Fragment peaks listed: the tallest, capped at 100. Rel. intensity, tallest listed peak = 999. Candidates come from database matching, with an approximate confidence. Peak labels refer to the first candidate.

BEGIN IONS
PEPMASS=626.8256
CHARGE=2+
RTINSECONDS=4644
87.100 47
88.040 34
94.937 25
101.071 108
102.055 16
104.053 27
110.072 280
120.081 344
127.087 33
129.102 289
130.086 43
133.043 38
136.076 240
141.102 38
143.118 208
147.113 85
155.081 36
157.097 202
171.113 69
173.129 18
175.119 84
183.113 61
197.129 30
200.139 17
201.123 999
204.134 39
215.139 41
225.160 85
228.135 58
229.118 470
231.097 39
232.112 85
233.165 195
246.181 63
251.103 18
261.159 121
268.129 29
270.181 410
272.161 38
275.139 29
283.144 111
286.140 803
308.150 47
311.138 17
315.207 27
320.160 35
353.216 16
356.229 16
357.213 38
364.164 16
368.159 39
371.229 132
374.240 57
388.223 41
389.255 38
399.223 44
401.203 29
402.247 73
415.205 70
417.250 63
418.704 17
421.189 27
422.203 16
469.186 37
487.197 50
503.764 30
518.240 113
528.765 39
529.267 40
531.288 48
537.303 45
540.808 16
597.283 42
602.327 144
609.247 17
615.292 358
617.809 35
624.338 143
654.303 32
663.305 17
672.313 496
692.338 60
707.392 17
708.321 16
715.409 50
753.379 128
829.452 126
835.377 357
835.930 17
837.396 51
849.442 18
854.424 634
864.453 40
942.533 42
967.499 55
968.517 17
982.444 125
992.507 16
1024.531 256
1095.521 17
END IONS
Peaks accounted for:
147.113 → y1+
246.181 → y2+
374.240 → y3+
537.303 → y4+
624.338 → y5+
753.379 → y6+
854.424 → y7+
1024.531 → y9+
229.118 → b2+
286.140 → b3+
399.223 → b4+
129.102 → y1-H2O+
130.086 → y1-NH3+
356.229 → y3-H2O+
357.213 → y3-NH3+
837.396 → y7-NH3+
503.764 → y9-H2O++
268.129 → b3-H2O+
88.040 → a1+
201.123 → a2+
371.229 → a4+
143.118 → LG-CO internal
171.113 → LG internal
197.129 → IT-H2O internal
200.139 → QV-CO internal
215.139 → IT internal
228.135 → QV internal
231.097 → TE internal
251.103 → SY internal
272.161 → GIT internal
401.203 → GITE internal
101.071 → Q immonium
102.055 → E immonium
136.076 → Y immonium
Sequence: DLGITESYQVK
Confidence: almost certain, 99%
Formula: C55H89N13O20 | Precursor error: +1.6 ppm | Bond coverage: 9 of 10 | Observed mass: 1251.637 Da | Order not shown by the fragments: D1-L2
Probably co-isolated: GVLFYGPPGC[Carbamidomethyl]GK (2+), giving b2+ 157.097, y2+ 204.134, b3+ 270.181, y3+ 364.164, b4+ 417.250, y4+ 421.189, y5+ 518.240, y6+ 615.292, y7+ 672.313, y8+ 835.377, y9+ 982.444

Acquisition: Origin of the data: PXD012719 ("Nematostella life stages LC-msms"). organism=Nematostella vectensis. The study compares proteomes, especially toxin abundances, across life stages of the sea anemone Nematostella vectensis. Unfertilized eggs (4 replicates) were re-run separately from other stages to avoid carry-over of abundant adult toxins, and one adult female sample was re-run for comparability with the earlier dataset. Digestion protease: trypsin. Spectra were acquired by HCD fragmentation; the instrument was Q Exactive.